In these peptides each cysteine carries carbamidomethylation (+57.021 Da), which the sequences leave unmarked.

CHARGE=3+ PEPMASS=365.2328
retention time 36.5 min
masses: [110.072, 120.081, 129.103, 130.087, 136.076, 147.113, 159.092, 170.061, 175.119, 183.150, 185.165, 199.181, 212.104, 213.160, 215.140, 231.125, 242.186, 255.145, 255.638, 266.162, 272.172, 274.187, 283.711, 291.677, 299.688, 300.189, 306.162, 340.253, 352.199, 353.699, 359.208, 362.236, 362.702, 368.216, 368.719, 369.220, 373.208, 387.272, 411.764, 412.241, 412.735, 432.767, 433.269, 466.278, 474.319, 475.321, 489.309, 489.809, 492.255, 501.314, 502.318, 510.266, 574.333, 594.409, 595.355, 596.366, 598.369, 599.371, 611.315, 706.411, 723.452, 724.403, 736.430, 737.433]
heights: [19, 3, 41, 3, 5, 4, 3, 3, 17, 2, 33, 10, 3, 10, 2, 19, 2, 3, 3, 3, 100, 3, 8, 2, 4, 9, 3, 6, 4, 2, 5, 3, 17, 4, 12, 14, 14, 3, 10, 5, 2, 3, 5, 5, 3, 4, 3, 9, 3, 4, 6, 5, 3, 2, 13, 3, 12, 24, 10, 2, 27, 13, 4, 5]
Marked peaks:
- 175.12: y1 +R
- 272.17: y2 +P
- 594.41: b5
- 411.76: b7^2 +LD
- 255.15: y2-NH3
- 595.36: y5-H2O
Suggested sequence: VKRPLLDPR
Probability correct: 90%
Modifications: none | Elemental formula: C49H88N16O12 | Monoisotopic mass: 1092.6768 Da | Share of listed intensity explained: 25% | Bond coverage: 3 of 8

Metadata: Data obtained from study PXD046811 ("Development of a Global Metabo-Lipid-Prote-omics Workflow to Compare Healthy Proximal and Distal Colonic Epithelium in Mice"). The sample material stems from Mus musculus. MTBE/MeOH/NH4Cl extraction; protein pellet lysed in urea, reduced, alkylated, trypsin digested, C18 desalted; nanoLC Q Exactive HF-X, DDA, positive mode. The sample: genotype: wild type; health: healthy. Peptides were produced with trypsin as the protease. Fragment spectra were generated by HCD and measured on Q Exactive HF-X.